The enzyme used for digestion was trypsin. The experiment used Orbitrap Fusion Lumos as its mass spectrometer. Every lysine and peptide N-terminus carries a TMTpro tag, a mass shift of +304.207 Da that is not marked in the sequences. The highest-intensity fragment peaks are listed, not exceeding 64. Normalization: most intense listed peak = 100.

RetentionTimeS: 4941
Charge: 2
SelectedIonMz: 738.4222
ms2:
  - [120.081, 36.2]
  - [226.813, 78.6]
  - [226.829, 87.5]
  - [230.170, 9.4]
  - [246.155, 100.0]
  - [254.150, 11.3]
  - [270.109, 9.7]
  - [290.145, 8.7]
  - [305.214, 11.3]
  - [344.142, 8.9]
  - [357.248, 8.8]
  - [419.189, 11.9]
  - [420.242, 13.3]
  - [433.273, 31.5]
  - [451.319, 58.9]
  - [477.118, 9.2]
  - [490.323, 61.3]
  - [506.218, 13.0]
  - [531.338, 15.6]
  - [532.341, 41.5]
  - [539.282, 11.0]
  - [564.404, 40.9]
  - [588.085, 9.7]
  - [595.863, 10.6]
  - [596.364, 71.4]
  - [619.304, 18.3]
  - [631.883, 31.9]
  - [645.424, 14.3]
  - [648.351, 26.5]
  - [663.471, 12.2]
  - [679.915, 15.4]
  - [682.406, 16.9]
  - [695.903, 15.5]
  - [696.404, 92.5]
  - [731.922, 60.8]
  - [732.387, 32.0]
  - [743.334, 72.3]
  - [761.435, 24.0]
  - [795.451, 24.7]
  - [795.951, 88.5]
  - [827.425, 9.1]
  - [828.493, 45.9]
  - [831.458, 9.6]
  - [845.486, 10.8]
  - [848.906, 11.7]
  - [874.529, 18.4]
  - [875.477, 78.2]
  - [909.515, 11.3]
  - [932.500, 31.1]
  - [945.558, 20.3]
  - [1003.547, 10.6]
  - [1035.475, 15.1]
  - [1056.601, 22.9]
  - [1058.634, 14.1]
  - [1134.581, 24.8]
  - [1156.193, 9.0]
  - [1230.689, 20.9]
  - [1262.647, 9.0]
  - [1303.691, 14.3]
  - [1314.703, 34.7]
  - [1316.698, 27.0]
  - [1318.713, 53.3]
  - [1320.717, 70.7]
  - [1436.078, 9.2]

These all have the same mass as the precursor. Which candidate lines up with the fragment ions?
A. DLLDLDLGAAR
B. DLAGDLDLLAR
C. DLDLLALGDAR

C

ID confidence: 99%
Explained peaks:
m/z 246.155: y2
m/z 828.493: y8
m/z 648.351: b3
m/z 761.435: b4
m/z 1056.601: y10
m/z 1230.689: b9
m/z 945.558: b6
m/z 874.529: b5
m/z 1058.634: b7
m/z 420.242: b1
m/z 305.214: whole tag
Probably co-isolated: LKEPDAEAQVQMATVLISEDR/4 at m/z 738.66, with y2 290.145, y3 419.189, y4 506.218, y5 619.304, y6 732.387, y7 831.458, y8 932.500, y9 1003.547, y10 1134.581, y11 1262.647